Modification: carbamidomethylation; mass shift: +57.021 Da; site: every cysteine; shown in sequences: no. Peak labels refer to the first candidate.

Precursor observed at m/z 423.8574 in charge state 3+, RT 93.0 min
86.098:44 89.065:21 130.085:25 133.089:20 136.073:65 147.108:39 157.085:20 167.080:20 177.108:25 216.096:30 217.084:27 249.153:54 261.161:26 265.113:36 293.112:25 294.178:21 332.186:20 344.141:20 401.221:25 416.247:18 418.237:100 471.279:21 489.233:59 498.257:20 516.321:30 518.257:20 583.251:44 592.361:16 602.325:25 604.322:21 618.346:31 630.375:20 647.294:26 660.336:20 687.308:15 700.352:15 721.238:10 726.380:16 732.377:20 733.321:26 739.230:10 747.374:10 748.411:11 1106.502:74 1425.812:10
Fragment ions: {"y3 +N[+0.9840]RK": 418.237, "y5 +SL": 618.346, "y8++ +DDE": 489.233, "y9 +E": 1106.502, "b2 +YE": 293.112, "b6": 739.230, "y1-NH3": 130.085, "y3-NH3": 401.221, "b6-H2O": 721.238, "a2": 265.113, "imm(L/I)": 86.098, "imm(Y)": 136.073}
Shortlist:
1) YEDDESLN[+0.9840]RK, likely

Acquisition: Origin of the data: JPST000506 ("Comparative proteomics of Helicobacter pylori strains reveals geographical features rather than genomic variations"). Conditions of this sample: organism: Helicobacter pylori. Protease for the digest: trypsin.